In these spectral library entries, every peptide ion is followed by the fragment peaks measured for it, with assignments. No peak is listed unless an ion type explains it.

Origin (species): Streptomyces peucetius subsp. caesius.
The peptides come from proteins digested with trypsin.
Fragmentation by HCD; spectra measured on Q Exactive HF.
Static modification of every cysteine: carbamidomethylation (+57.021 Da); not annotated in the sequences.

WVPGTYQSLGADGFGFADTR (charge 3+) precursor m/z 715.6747
155.082 | 56 int. PG; 158.092 | 42 y1-17; 159.091 | 131 immonium W; 171.113 | 43 int. LG; 173.129 | 55 int. SL-28;
175.119 | 244 y1; 177.103 | 90 int. GF-28; 201.124 | 50 int. SL; 205.097 | 53 int. GF; 238.118 | 95 int. PGT-18;
244.092 | 46 int. GAD; 256.129 | 104 int. PGT; 258.161 | 482 a2; 259.139 | 47 y2-17; 276.167 | 999 y2;
286.156 | 136 b2; 292.130 | 65 int. YQ; 373.186 | 43 y3-18; 462.232 | 126 y4; 547.252 | 111 int. PGTYQ;
609.301 | 152 y5; 634.282 | 70 int. PGTYQS; 666.321 | 491 y6; 813.384 | 106 y7; 870.411 | 300 y8;
985.442 | 126 y9; 1056.474 | 56 y10; 1095.488 | 44 y11-18; 1113.500 | 198 y11; 1313.607 | 61 y13
P(correct): 99%

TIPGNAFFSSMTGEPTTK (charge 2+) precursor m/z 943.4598
130.087 | 46 y1-17; 147.113 | 82 y1; 155.081 | 153 int. PG; 187.144 | 502 a2; 215.139 | 66 b2;
230.151 | 61 y2-18; 243.111 | 47 int. GNA; 248.161 | 164 y2; 269.124 | 570 int. PGN; 282.146 | 67 int. PTT-18;
300.156 | 44 int. PTT; 340.162 | 458 int. PGNA; 349.210 | 63 y3; 428.251 | 191 y4-18; 446.261 | 999 y4;
487.230 | 176 int. PGNAF; 575.305 | 39 y5; 632.326 | 187 y6; 634.297 | 119 int. PGNAFF; 733.376 | 205 y7;
836.385 | 278 y16^2; 864.410 | 132 y8; 951.452 | 205 y9; 1038.477 | 551 y10; 1185.550 | 585 y11;
1332.616 | 461 y12; 1517.687 | 60 y14; 1574.705 | 93 y15; 1671.768 | 143 y16
P(correct): 99%